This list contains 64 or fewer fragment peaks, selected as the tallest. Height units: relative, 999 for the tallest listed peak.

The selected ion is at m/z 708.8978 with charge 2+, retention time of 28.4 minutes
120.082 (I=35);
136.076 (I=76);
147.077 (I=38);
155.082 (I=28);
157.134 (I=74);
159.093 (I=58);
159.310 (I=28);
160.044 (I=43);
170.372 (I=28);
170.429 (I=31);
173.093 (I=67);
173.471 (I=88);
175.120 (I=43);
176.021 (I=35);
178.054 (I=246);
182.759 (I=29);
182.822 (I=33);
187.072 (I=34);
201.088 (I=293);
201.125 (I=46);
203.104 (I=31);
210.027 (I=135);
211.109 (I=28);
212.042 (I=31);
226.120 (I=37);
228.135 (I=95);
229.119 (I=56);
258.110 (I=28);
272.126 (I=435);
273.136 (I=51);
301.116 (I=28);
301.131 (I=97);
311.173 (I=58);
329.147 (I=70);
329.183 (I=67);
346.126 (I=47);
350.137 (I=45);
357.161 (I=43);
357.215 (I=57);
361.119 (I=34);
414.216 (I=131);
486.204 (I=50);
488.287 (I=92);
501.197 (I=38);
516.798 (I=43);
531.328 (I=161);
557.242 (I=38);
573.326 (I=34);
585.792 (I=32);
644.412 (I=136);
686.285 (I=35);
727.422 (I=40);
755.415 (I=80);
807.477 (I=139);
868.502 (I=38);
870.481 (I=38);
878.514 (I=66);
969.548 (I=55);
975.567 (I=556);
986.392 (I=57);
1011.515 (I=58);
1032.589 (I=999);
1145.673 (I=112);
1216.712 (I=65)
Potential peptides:
1) AEAIGPAYLGSVLR 99%
PTMs: none; Precursor mass error: +2.7 ppm; Intensity explained: 58%; Bonds covered: 9 of 13; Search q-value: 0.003; Protein: DUF3326 domain-containing protein (KsCSTR_15680, Q1Q1N7); Protein positions: 233-246; Taxon: Kuenenia stuttgartiensis; Precursor neutral mass: 1415.781 Da; Peptide ends: one end was not made by the enzyme; Residues the ladder does not order: A1-E2, G10-L13
Fragment ions:
136.076 imm(Y)
155.082 internal GP
173.093 a(2)
175.120 y(1)
201.088 b(2)
226.120 internal GPA
272.126 b(3)
357.215 internal LGSV
488.287 y(9)^2
516.798 y(10)^2
531.328 y(5)
644.412 y(6)
807.477 y(7)
878.514 y(8)
975.567 y(9)
1032.589 y(10)
1145.673 y(11)
1216.712 y(12)

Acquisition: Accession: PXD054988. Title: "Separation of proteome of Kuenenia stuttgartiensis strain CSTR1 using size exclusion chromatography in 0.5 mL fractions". Organism of origin: Candidatus Kuenenia stuttgartensis. Recorded for this sample: run type: fraction series; strain: CSTR1; material: cell extract; extract: size exclusion fraction F17 (0.5 mL); fraction: F17. enzyme=trypsin. MS instrument: Orbitrap Fusion | fragmentation: HCD.